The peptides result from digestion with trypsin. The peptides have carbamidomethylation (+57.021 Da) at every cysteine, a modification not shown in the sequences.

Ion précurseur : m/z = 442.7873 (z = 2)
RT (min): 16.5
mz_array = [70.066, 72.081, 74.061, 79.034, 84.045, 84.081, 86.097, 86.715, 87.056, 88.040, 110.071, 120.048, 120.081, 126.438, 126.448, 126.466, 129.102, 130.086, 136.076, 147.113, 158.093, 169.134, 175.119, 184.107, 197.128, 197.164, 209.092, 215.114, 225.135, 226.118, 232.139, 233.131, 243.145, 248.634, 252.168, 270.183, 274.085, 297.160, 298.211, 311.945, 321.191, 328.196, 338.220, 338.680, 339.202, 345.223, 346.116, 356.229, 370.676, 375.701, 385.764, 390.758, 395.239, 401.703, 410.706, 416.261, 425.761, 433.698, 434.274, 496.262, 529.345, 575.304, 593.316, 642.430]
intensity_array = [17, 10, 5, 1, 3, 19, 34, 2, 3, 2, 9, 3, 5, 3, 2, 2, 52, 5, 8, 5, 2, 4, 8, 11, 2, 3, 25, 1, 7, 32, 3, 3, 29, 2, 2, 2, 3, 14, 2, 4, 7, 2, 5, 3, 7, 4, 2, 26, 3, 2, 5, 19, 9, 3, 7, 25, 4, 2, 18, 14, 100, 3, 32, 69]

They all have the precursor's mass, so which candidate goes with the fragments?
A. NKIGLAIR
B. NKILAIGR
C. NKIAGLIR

The answer is B. The number of matched b and y ions is 6 for A, 9 for B and 6 for C.

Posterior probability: 99%
Peak identities:
84.081  imm(K-NH3)
86.097  imm(L/I)
87.056  a1
158.093  y1-NH3
175.119  y1
215.114  y2-NH3
225.135  b2-H2O
226.118  b2-NH3
232.139  y2
243.145  b2
298.211  internal ILA
328.196  y3-NH3
338.220  b3-H2O
339.202  b3-NH3
345.223  y3
356.229  b3
385.764  y7^2
416.261  y4
434.274  p-NH3^2
529.345  y5
642.430  y6